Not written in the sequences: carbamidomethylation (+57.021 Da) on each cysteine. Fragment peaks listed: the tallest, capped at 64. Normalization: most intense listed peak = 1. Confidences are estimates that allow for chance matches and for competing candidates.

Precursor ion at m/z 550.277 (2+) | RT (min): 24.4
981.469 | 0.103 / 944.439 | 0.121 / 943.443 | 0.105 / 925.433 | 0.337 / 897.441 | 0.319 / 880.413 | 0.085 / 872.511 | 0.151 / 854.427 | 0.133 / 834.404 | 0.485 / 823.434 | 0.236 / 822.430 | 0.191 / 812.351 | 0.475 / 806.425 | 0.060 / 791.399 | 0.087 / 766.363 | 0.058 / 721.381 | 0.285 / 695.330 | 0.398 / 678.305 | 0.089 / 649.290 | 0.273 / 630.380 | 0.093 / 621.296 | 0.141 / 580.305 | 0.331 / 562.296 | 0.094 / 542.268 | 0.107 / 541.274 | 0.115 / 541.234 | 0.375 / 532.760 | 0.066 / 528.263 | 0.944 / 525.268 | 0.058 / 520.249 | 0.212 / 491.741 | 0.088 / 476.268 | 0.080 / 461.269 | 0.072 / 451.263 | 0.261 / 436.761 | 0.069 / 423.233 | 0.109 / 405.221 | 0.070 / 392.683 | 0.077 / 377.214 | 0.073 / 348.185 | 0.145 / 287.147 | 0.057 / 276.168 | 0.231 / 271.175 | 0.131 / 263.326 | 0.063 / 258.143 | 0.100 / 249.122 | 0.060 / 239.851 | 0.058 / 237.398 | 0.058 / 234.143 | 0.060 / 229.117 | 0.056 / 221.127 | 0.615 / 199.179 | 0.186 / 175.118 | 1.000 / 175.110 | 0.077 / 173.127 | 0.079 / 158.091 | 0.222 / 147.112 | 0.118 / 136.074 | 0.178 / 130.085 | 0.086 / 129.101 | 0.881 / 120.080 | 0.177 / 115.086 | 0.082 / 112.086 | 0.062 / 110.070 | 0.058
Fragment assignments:
  175.12 y1
  451.26 y3
  580.31 y4
  695.33 y5
  249.12 b2
  405.22 b3
  520.25 b4
  649.29 b5
  812.35 b6
  925.43 b7
  158.09 y1-NH3
  271.18 y2-NH3
  562.30 y4-H2O
  678.31 y5-NH3
  834.40 y6-NH3
  981.47 y7-NH3
  221.13 a2
  621.30 a5
  897.44 a7
  541.27 prec-H2O^2
  112.09 immonium R-NH3
  120.08 immonium F
  136.07 immonium Y
Top candidate: TFRDEYLR
Confidence: almost certain
Modifications: none; Backbone bonds with an ion: 6 of 7; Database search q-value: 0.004; Cleavage: one end was not made by the enzyme; Order taken from the database: T1-F2

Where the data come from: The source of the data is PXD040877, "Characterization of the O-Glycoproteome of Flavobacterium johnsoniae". Source species: Flavobacterium johnsoniae UW101. Conditions of this sample: strain: UW101; material: soluble fraction; extract: SDS-PAGE gel bands, trypsin digest. The digest was prepared with trypsin. The instrument used was Orbitrap Fusion Lumos.